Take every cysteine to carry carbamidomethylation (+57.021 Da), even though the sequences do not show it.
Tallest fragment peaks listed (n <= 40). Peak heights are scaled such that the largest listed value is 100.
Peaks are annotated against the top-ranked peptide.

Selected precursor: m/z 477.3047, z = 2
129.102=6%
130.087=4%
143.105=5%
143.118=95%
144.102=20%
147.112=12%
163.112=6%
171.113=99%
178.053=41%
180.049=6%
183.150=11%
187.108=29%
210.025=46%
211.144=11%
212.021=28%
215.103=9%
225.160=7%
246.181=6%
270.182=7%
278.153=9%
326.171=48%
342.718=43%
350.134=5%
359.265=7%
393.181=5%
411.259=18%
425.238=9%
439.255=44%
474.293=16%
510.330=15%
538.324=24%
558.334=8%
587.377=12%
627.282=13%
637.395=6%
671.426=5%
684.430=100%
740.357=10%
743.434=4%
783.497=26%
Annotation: y(1) +K 147.112, y(2) +V 246.181, y(3) +L 359.265, y(4) +D 474.293, y(5) +L 587.377, y(6) +P 684.430, y(6)^2 342.718, y(7) +V 783.497, b(2) +AV 171.113, b(3) +V 270.182, y(1)-18 129.102, y(1)-17 130.087, a(2) 143.118, internal PL-28 183.150, internal PL 211.144, internal PLD 326.171, internal VPLD 425.238, internal PLDL 439.255, internal PLDLV 538.324
Ranking:
  AVVPLDLVK 0.99
Molecular formula: C45H80N10O12
Calculated monoisotopic mass: 952.5957 Da
Precursor mass error: -0.9 ppm
Matched intensity: 66%
Bond coverage: 7 of 8
Species: Homo sapiens
Measured neutral mass: 952.595 Da
Specificity: one end was not made by the enzyme

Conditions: The sample was digested using trypsin. Acquisition details: instrument Q Exactive, fragmentation HCD.